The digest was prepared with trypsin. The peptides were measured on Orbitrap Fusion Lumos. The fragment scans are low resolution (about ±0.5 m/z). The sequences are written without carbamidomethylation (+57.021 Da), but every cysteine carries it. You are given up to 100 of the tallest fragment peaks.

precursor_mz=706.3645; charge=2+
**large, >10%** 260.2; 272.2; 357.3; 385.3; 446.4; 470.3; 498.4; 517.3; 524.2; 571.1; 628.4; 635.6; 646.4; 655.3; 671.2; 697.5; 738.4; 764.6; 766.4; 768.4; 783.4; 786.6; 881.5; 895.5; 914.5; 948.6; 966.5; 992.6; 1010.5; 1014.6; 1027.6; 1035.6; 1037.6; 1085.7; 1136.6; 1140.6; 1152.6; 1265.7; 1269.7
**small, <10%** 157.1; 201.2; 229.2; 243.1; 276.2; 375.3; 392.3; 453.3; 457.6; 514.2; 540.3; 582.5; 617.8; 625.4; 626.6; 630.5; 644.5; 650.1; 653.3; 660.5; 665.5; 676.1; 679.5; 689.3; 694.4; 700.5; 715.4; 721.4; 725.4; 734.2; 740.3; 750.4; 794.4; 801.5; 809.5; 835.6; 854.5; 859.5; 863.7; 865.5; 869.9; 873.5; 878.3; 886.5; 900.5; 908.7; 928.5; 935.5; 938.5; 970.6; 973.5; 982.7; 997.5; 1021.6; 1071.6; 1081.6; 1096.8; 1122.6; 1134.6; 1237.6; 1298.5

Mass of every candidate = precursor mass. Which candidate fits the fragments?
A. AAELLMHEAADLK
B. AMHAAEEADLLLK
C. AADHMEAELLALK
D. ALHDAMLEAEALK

AAELLMHEAADLK, listed as A. Matching the b and y ions to the spectrum gives 25 for A, 6 for B, 9 for C and 7 for D.

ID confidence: 99%
Annotated peaks:
| m/z | ion |
|---|---|
| 1152.6 | b11 |
| 914.5 | y8 |
| 1027.6 | y9 |
| 783.4 | y7 |
| 260.2 | y2 |
| 272.2 | b3 |
| 385.3 | b4 |
| 1140.6 | y10 |
| 895.5 | b8 |
| 498.4 | b5 |
| 646.4 | y6 |
| 671.2 | y12^2+ |
| 571.1 | y10^2+ |
| 635.6 | y11^2+ |
| 966.5 | b9 |
| 1265.7 | b12 |
| 948.6 | b9-H2O |
| 766.4 | b7 |
| 517.3 | y5 |
| 697.5 | prec-H2O^2+ |
| 1037.6 | b10 |
| 1010.5 | y9-NH3 |
| 1269.7 | y11 |
| 628.4 | y6-H2O |
| 470.3 | a5 |
| 357.3 | a4 or y3-H2O |
| 446.4 | y4 |
| 514.2 | y9^2+ |
| 1134.6 | b11-H2O |
| 1237.6 | a12 |
| 243.1 | y2-NH3 |
| 392.3 | y7^2+ |
| 1122.6 | y10-H2O |
| 375.3 | y3 |